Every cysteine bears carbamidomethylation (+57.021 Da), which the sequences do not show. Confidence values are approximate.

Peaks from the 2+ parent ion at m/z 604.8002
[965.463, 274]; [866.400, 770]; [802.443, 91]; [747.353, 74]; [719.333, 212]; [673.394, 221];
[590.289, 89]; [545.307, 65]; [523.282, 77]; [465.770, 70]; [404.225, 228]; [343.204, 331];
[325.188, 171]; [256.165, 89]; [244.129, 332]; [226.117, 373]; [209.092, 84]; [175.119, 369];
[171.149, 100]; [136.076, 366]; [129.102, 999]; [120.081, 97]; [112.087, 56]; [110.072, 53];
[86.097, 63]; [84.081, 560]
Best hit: DKVFEADTQR
Posterior probability: 0.99
Lower-ranked matches: none found
Chemical formula: C51H81N15O19
Monoisotopic mass: 1207.5833 Da
Precursor mass error: +2.1 ppm
Matched intensity: 57%
Backbone bonds with an ion: 6 of 9
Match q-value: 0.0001
Precursor neutral mass: 1207.586 Da
Residues the ladder does not order: D1-K2, A6-D7, T8-Q9
Identified fragments:
175.119 y(1)+
404.225 y(3)+
590.289 y(5)+
719.333 y(6)+
866.400 y(7)+
965.463 y(8)+
244.129 b(2)+
226.117 b(2)-H2O+
325.188 b(3)-H2O+
84.081 Imm-K-NH3
112.087 Imm-R-NH3
120.081 Imm-F

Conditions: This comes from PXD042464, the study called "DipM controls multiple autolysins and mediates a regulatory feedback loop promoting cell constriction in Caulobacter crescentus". This one is from Caulobacter vibrioides. Experimental condition: strain: NA1000 derivative; material: cells; extract: anti-FLAG co-immunoprecipitation after formaldehyde crosslinking. The sample was digested using trypsin. Acquired on Q Exactive Plus with HCD.